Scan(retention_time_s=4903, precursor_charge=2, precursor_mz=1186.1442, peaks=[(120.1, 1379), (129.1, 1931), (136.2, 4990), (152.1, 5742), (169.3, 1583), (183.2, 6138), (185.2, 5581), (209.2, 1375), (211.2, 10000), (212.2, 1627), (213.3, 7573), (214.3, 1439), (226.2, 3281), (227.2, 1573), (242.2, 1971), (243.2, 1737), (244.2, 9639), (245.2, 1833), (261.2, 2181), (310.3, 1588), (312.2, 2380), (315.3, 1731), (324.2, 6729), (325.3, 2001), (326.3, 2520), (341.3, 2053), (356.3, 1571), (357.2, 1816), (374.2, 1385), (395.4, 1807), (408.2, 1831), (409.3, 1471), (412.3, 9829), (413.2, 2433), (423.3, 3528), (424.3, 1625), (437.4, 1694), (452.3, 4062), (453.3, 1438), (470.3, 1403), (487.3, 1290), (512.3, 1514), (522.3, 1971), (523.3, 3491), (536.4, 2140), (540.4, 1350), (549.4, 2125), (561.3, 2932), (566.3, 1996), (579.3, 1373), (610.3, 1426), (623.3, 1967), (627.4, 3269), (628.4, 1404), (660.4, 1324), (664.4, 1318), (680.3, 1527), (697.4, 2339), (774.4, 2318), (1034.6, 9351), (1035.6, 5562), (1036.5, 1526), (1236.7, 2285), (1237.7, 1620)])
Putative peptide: VILPLLQNMLSDPYFSQPAPK, probability 0.99
Modified residues: none
Elemental formula: C111H175N25O30S
Theoretical neutral mass: 2370.2657 Da
Backbone bonds with an ion: 12 of 20
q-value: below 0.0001
Order not fixed by the main ion series: V1-I2, L6-L10, S11-D12, P13-Y14, P20-K21
Matched peaks:
120.1  F immonium
129.1  y1-H2O
136.2  Y immonium
185.2  a2
213.3  b2
226.2  y2-H2O
244.2  y2
315.3  y3
326.3  b3
395.4  a4
412.3  y4
413.2  y4 M+1
423.3  b4
522.3  y5-H2O
523.3  y5-NH3
536.4  b5
540.4  y5
627.4  y6
628.4  y6 M+1
774.4  y7
1034.6  y9
1035.6  y9 M+1
1236.7  y11
1237.7  y11 M+1

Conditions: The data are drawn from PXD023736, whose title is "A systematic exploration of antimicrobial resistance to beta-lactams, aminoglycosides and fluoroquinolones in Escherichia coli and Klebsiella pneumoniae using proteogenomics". organism=Escherichia coli. Recorded for this sample: material: cell pellet; medium: Mueller-Hinton II broth; time: overnight culture. Digest: trypsin. MS/MS on Orbitrap Fusion Lumos, fragmentation by HCD. Fragment masses are of low resolution, good to about 0.5 m/z.